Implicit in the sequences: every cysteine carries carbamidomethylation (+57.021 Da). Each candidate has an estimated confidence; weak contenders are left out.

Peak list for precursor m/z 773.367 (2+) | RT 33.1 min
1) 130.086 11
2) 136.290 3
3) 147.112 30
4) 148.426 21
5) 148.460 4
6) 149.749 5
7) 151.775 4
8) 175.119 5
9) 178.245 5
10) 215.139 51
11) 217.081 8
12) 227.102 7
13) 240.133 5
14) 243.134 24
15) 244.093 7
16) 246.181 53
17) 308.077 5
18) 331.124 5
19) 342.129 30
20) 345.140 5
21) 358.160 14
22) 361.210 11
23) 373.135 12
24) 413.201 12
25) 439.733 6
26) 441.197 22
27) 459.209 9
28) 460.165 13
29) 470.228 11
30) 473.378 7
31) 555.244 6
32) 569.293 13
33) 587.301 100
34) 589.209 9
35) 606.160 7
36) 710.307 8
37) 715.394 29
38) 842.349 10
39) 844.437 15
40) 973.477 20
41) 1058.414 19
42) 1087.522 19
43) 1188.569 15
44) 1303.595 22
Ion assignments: nothing assigned
Ranked matches: unassigned

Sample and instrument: Experimental condition: organism: Cuerna striata; material: spermatostyles (pooled from several males); extract: SDS-PAGE gel slice, in-gel tryptic digest; fraction: gel slice 3. Digestion was done with trypsin. Which instrument? Orbitrap Fusion Lumos.